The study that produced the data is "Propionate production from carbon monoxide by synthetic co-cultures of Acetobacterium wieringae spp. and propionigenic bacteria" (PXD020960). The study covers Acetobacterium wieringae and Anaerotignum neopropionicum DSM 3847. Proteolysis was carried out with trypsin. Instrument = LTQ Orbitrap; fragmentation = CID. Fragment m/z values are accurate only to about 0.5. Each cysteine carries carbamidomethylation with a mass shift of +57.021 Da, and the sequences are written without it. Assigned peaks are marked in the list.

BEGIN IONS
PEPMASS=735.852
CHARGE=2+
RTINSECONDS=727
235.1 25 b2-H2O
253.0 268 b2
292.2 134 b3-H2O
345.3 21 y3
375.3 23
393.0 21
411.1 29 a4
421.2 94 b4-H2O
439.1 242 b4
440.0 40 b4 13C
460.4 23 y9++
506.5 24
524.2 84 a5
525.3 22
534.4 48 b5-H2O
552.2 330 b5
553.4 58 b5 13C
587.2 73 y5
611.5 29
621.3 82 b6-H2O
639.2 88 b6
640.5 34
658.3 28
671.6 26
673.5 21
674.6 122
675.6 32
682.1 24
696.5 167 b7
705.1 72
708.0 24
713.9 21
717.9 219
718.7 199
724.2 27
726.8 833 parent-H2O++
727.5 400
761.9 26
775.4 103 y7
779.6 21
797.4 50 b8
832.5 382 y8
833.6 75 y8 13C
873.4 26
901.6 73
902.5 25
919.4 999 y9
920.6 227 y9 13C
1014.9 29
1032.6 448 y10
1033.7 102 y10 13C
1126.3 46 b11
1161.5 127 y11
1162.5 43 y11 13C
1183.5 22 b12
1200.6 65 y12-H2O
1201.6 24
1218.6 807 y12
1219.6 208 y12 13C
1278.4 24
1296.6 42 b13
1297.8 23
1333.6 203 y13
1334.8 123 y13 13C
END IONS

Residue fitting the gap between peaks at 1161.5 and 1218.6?
Measured gap 57.1 versus residue mass 57.0: a match to glycine (G).

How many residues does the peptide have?
Number of residues: 14.

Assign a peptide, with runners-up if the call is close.
HDGEISGTSNQGLR
Probability correct: 0.99

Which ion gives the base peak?
Assignment for m/z 919.4: y9, i.e. the last 9 residues (SGTSNQGLR), charge 1+.